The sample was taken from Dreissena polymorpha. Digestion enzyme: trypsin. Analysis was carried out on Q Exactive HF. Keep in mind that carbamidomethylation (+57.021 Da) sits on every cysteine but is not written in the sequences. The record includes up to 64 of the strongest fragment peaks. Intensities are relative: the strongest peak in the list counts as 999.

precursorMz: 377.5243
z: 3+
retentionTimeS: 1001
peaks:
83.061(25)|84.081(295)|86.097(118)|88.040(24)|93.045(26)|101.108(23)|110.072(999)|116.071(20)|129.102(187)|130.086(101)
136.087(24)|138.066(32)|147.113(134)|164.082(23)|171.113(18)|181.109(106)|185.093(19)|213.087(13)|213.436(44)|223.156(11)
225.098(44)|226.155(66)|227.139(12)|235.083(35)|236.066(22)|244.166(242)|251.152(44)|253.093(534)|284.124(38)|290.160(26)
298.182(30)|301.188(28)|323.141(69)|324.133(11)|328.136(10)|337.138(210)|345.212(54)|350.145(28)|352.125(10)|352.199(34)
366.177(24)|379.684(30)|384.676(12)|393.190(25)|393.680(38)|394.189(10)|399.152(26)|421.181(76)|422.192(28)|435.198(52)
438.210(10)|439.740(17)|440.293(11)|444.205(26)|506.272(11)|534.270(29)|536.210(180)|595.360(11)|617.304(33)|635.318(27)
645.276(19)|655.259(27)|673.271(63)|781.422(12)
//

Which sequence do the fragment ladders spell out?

The precursor has m/z 377.5243 and charge 3+, which gives a neutral mass of 1129.551 Da.

With water plus a proton (19.018) as the starting point, the y ladder from the C-terminus reads:
y1 147.113: +128.095 = K
y2 244.166: +97.053 = P
y3 345.212: +101.046 = T
y5 595.360: +250.148 = possibly H + L/I (order not shown)
y? 781.422: +186.062 = possibly W, or A + D, or E + G (order not shown)
From the last y ion to the intact peptide (MH+): 349.14 = possibly W + Y (order not shown)

Reading the b ions from the N-terminus, with a proton (1.007) as the start:
b2 253.093: +252.086 = possibly D + H (order not shown)
b3 350.145: +97.052 = P
b4 421.181: +71.036 = A
b5 536.210: +115.029 = D
b6 673.271: +137.061 = H

Between the cleavages of b 673.271 and y 345.212, by the precursor mass: 113.08 = L/I

Combined: <gap 252.086>PADHLTPK. These steps give only the mass of each gap. Leu and Ile weigh the same, so both are written L.

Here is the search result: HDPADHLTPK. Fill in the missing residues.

252.086 Da is HD, whose residues add up to 252.086.
The peptide's calculated mass is 1129.552 Da.

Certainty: 99%
Ions assigned: 147.113 (y1) | 244.166 (y2) | 345.212 (y3) | 595.360 (y5) | 298.182 (y5^2) | 781.422 (y7) | 439.740 (y8^2) | 253.093 (b2) | 350.145 (b3) | 421.181 (b4) | 536.210 (b5) | 673.271 (b6) | 337.138 (b6^2) | 393.680 (b7^2) | 444.205 (b8^2) | 129.102 (y1-H2O) | 130.086 (y1-NH3) | 226.155 (y2-H2O) | 227.139 (y2-NH3) | 235.083 (b2-H2O) | 655.259 (b6-H2O) | 328.136 (b6-H2O^2) | 384.676 (b7-H2O^2) | 435.198 (b8-H2O^2) | 225.098 (a2) | 393.190 (a4) | 645.276 (a6) | 185.093 (int DP-CO) | 213.087 (int DP) | 223.156 (int HL-CO) | 251.152 (int HL) | 284.124 (int DPA) | 324.133 (int ADH) | 352.199 (int HLT) | 366.177 (int DHL) | 399.152 (int DPAD) | 534.270 (int PADHL) | 635.318 (int PADHLT) | 84.081 (Imm-K-NH3) | 86.097 (Imm-L/I) | 88.040 (Imm-D) | 101.108 (Imm-K) | 110.072 (Imm-H)